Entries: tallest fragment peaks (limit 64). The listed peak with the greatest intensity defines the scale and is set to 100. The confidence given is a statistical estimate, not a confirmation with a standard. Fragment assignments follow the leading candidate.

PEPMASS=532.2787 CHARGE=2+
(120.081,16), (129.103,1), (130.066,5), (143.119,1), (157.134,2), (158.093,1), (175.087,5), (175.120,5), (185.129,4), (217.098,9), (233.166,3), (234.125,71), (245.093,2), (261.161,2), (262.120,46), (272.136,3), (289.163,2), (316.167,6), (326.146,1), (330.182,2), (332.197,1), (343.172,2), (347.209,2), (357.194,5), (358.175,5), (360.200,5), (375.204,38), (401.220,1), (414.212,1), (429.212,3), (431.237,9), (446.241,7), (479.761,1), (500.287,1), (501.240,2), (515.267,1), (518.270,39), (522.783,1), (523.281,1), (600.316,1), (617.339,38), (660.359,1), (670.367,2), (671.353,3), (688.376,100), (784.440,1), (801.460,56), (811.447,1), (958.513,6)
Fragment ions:
- y1 +R, 175.120
- y2 +N, 289.163
- y3 +A, 360.200
- y4 +A, 431.237
- y5 +S, 518.270
- y6 +V, 617.339
- y7 +A, 688.376
- y8 +I, 801.460
- b2 +NF, 262.120
- b3 +I, 375.204
- b4 +A, 446.241
- y1-NH3, 158.093
- y2-NH3, 272.136
- y3-NH3, 343.172
- y4-NH3, 414.212
- y5-NH3, 501.240
- y6-NH3, 600.316
- y7-H2O, 670.367
- y7-NH3, 671.353
- y8-NH3, 784.440
- b2-NH3, 245.093
- b3-H2O, 357.194
- b3-NH3, 358.175
- b4-NH3, 429.212
- a2, 234.125
- a3, 347.209
- p-H2O++, 522.783
- p-NH3++, 523.281
- IA-CO internal, 157.134
- IA internal, 185.129
- FI-CO internal, 233.166
- FI internal, 261.161
- FIA internal, 332.197
- immonium F, 120.081
Sequence: NFIAVSAANR picked at isotope +1 (90%)
Molecular formula: C46H75N15O14; Monoisotopic mass: 1061.5618 Da; Share of listed intensity explained: 92%; Backbone bonds with an ion: 8 of 9; Protein match: Myosin light chain kinase 2, skeletal/cardiac muscle (MYLK2, Q9H1R3); Protein's organism: Homo sapiens; Neutral mass: 1062.543 Da (M+1 peak); Stretches of unproven order: N1-F2

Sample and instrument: Species: Homo sapiens. The peptides result from digestion with trypsin. How were the ions fragmented? By HCD.